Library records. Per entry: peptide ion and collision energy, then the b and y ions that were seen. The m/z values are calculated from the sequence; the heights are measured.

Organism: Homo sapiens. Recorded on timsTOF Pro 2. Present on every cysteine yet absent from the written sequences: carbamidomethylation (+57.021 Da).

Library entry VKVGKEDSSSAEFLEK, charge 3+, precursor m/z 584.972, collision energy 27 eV
228.171 504 b2
327.239 575 b3
378.716 610 b7++
389.239 97 y3
465.748 97 b9++
665.350 937 y5
682.838 619 b13++
685.328 937 y12++
713.838 610 y13++
736.388 389 y6
739.380 380 b14++
763.373 999 y14++
823.420 504 y7
827.420 769 y15++
910.452 690 y8
997.484 345 y9
1112.511 424 y10
1241.553 88 y11

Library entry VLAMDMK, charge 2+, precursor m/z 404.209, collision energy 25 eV
278.153 554 y2
284.197 129 b3
393.180 114 y3
524.221 284 y4
530.264 153 b5
595.258 999 y5
708.342 551 y6

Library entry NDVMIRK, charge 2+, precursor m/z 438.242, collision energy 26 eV
230.077 397 b2
303.214 130 y2
329.146 201 b3
416.298 328 y3
460.186 106 b4
547.338 999 y4
646.407 517 y5
729.371 104 b6
761.434 468 y6

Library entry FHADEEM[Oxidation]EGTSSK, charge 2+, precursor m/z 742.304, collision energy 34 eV
285.135 717 b2
356.172 999 b3
600.241 131 b5
608.289 414 y6
729.284 565 b6
876.319 383 b7
1005.362 262 b8
1128.436 242 y10
1163.431 111 b10
1199.473 252 y11